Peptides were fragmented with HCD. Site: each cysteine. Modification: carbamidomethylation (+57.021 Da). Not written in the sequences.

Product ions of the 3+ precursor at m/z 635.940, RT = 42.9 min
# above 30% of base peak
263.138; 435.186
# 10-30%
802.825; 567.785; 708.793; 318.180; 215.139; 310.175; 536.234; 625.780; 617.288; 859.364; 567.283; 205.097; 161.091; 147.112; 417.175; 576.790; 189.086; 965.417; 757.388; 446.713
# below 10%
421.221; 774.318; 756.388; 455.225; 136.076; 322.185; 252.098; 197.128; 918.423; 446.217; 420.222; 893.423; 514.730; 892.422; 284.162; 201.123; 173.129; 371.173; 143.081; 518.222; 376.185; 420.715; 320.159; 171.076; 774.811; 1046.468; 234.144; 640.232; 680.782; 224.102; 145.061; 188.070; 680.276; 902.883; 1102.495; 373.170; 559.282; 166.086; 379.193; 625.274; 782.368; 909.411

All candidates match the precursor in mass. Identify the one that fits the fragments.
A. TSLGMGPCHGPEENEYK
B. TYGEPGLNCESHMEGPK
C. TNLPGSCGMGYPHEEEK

Option A, TSLGMGPCHGPEENEYK. b and y ions matched to peaks: 10 for A, 2 for B and 2 for C.

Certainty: 99%
Matched peaks: y1 = 147.11, y2 = 310.18, y8 = 965.42, y11++ = 680.28, y12++ = 708.79, y13++ = 774.32, y14++ = 802.83, y15++ = 859.36, y16++ = 902.88, b2 = 189.09, y4-NH3 = 536.23, b2-H2O = 171.08, b3-H2O = 284.16, a2 = 161.09, imm Y = 136.08, y11++ iso1 = 680.78